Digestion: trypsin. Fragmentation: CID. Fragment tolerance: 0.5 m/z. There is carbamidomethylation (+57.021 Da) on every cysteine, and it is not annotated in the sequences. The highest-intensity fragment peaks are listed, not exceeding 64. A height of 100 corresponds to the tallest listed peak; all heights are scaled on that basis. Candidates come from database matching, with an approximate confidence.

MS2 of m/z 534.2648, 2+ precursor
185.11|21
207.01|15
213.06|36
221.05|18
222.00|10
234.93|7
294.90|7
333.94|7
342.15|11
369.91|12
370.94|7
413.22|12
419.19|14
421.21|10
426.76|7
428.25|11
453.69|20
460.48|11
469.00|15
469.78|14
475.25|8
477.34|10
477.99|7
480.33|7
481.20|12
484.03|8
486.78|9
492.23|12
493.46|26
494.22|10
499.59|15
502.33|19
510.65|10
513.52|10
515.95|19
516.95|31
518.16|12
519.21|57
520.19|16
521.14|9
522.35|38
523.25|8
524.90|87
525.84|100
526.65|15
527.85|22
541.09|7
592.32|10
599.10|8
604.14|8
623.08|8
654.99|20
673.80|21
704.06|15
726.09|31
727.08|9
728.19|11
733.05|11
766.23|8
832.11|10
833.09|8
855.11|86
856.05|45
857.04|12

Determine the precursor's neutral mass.
The neutral mass is 1066.515 Da, from (m/z − 1.00728) × 2.

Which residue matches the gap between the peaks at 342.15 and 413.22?
Difference 71.07, in line with alanine (A) (residue mass 71.04).

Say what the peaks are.
ion	m/z
y3	469.00
y5	654.99
y6	726.09
y7	855.11
y7++	428.25
b2	213.06
b3	342.15
b4	413.22
b6	599.10
b7-H2O	728.19
precursor-H2O++	524.90
y6 13C	727.08
y7 13C	856.05

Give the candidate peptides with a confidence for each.
IVEADAFM(ox)R - very high, 98%

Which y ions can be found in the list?
y3, y5, y6 and y7.

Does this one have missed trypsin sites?
Missed sites: 0.

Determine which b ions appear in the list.
b2, b3, b4 and b6.

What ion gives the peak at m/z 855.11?
m/z 855.11 is due to y7, that is, the last 7 residues (EADAFMR), charge 1+.